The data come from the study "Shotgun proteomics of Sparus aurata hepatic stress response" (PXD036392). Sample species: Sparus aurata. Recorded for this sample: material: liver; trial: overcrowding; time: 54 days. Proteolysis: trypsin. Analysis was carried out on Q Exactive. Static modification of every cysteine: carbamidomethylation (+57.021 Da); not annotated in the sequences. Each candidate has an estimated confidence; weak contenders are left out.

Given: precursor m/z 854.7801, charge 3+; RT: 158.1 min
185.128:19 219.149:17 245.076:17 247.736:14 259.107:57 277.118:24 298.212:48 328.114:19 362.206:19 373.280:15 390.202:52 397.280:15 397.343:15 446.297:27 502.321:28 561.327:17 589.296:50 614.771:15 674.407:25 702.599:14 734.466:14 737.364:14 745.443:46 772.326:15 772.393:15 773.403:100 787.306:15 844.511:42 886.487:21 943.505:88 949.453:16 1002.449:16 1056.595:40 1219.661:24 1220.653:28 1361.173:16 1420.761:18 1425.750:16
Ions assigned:
185.128,b2
298.212,b3
373.280,y3
397.280,int(AIIV)
502.321,y4
674.407,y6
745.443,y7
844.511,y8
Peptide candidates:
1) IAIIVDDMIDEVEDFVATAEILK (90%)
Modifications: none | Chemical formula: C115H188N24O39S | Calculated monoisotopic mass: 2561.3186 Da | Backbone bonds with an ion: 7 of 22 | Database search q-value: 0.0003 | Protein: Phosphoribosyl pyrophosphate synthetase associated protein 1 (PRPSAP1, A0A671VCA6) | Location: 293-315 | Protein's organism: Sparus aurata | Precursor neutral mass: 2561.318 Da | Order taken from the database: I1-A2, I4-F15, T18-A19, I21-K23